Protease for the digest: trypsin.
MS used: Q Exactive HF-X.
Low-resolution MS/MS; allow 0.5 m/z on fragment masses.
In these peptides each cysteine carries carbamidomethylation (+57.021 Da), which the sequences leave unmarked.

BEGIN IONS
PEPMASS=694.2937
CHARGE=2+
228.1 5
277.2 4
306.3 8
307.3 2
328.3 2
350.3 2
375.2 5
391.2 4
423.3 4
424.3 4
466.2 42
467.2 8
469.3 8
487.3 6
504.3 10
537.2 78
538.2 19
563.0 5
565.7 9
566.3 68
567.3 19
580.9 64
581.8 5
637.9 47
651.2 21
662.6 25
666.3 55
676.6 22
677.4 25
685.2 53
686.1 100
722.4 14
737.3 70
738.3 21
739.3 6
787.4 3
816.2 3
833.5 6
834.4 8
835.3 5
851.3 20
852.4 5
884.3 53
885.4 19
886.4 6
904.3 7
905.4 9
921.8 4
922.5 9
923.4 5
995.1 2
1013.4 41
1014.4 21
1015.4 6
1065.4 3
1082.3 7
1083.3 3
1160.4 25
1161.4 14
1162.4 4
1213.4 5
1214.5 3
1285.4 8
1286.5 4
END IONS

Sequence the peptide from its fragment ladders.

Precursor neutral mass is 1386.573 Da (m/z 694.2937, charge state 2+).

y ions: C-terminus first, starting mass water plus a proton (19.018):
y2 306.3: +287.3 = tentatively M + R, or T + W, order unknown
y3 466.2: +159.9 = C(+57.02)
y4 537.2: +71.0 = A
y5 666.3: +129.1 = E
y6 737.3: +71.0 = A
y7 884.3: +147.0 = F
y8 1013.4: +129.1 = E
y9 1160.4: +147.0 = tentatively F, or M(+15.99)
Difference between MH+ and the last y ion: 227.2 = tentatively A + R, or K/Q + V, or L/I + N, order unknown

The b series goes from the N-terminus, and its starting value is a proton (1.007):
b2 228.1: +227.1 = tentatively A + R, or K/Q + V, or L/I + N, order unknown
b3 375.2: +147.1 = tentatively F, or M(+15.99)
b4 504.3: +129.1 = E
b5 651.2: +146.9 = F
b6 722.4: +71.2 = A
b7 851.3: +128.9 = E
b8 922.5: +71.2 = A
b9 1082.3: +159.8 = C(+57.02)
b10 1213.4: +131.1 = M
Taking water and the last b ion from MH+ leaves 156.2 = R

These singly charged ions give only part of the sequence: [gap 227.1][gap 147.1]EFAEACMR.

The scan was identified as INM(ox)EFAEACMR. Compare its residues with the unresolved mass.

227.1 Da is IN, whose residues add up to 227.127.
147.1 Da is M(ox), whose residues add up to 147.035.
The whole peptide comes to 1386.573 Da, against 1386.573 measured.

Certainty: secure
Peak labels:
306.3: y2
466.2: y3
537.2: y4
666.3: y5
737.3: y6
884.3: y7
1013.4: y8
1160.4: y9
580.9: y9(2+)
637.9: y10(2+)
228.1: b2
375.2: b3
504.3: b4
651.2: b5
722.4: b6
851.3: b7
922.5: b8
1082.3: b9
1213.4: b10
487.3: b4-17
834.4: b7-17
904.3: b8-18
905.4: b8-17
1065.4: b9-17
685.2: precursor-18(2+)
467.2: y3 13C
538.2: y4 13C
738.3: y6 13C
835.3: b7-17 13C
852.4: b7 13C
885.4: y7 13C
923.4: b8 13C
1014.4: y8 13C
1083.3: b9 13C
1161.4: y9 13C
1214.5: b10 13C